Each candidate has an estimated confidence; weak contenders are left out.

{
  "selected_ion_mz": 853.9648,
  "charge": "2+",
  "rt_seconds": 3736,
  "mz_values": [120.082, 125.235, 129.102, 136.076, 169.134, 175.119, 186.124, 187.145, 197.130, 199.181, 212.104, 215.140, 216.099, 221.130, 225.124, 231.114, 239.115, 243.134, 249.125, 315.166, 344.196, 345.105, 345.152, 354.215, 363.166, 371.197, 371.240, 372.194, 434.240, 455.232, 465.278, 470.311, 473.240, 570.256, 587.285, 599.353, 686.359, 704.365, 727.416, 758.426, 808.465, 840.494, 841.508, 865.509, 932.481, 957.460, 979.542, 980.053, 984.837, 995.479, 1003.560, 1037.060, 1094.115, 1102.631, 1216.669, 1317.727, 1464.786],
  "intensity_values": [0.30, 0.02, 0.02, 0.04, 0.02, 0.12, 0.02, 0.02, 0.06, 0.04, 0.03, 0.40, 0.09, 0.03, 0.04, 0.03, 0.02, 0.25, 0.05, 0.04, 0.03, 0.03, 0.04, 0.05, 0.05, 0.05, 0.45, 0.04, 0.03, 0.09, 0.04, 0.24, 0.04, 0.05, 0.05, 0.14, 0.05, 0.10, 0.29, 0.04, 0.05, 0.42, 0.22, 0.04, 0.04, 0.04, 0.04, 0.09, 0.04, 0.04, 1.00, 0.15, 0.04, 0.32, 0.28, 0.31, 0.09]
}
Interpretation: ELFTNVYLQEVPVR
Assignment confidence: 0.99
Molecular formula: C79H123N19O23
Theoretical neutral mass: 1705.9039 Da
Precursor mass error: +6.5 ppm
Share of listed intensity explained: 80%
Bonds covered: 11 of 13
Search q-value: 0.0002
Labelled peaks:
- 120.082: imm F
- 136.076: imm Y
- 169.134: internal VP-CO
- 175.119: y1
- 197.130: internal VP
- 215.140: a2
- 216.099: internal TN
- 221.130: internal FT-CO
- 225.124: b2-H2O
- 231.114: internal FT-H2O
- 243.134: b2
- 249.125: internal FT
- 315.166: internal TNV
- 354.215: y3-NH3
- 363.166: internal FTN
- 371.240: y3
- 372.194: b3-H2O
- 470.311: y4
- 473.240: b4-H2O
- 587.285: b5-H2O
- 599.353: y5
- 686.359: b6-H2O
- 704.365: b6
- 727.416: y6
- 840.494: y7
- 1003.560: y8
- 1102.631: y9
- 1216.669: y10
- 1317.727: y11
- 1464.786: y12

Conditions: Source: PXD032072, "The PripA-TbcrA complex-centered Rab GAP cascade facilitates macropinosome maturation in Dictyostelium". The sample is from Dictyostelium discoideum. Proteins were cut into peptides with trypsin. The fragmentation method was HCD, and the measurements were made on Q Exactive.